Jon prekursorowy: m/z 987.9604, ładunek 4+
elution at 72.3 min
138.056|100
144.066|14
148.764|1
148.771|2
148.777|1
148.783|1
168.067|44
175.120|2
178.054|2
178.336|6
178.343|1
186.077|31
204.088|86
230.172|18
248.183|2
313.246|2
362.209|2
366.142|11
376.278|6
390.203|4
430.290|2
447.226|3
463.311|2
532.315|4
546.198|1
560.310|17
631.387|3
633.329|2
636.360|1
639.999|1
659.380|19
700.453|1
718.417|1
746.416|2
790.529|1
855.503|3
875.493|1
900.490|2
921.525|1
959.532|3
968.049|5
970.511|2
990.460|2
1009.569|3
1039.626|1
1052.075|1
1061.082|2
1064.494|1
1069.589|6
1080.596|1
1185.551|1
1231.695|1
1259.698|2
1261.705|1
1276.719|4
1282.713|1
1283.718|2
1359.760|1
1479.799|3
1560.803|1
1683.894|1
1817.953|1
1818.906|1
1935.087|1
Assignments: 376.28 = y1, 1080.60 = y7, 1276.72 = y9, 390.20 = b1, 447.23 = b2, 560.31 = b3, 659.38 = b4, 855.50 = b6, 1039.63 = b8, 1282.71 = b10, 636.36 = y3-NH3, 1259.70 = y9-NH3, 362.21 = a1, 532.32 = a3, 631.39 = a4, 138.06 = HexNAc fragment, 144.07 = HexNAc fragment, 168.07 = HexNAc-2H2O, 186.08 = HexNAc-H2O, 204.09 = HexNAc, 366.14 = HexHexNAc, 968.05 = Y0 2+, 1069.59 = Y1 2+, 1935.09 = Y0, 230.17 = intact tag, 1283.72 = b10 iso1
Proposed peptide: [TMT6plex]-C[Carbamidomethyl]GLVPVLAENYNK[TMT6plex], glycosylated (about 2013 Da of glycan, composition uncertain), taking the precursor as the M+1 isotope peak
Estimated confidence: 90%
Measured neutral mass: 3947.812 Da

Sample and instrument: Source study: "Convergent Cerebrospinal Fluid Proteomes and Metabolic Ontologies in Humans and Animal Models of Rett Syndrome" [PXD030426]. Species listed for the study: Homo sapiens and Rattus norvegicus. For digestion, trypsin was used. Acquisition details: instrument Orbitrap Fusion Lumos, fragmentation HCD.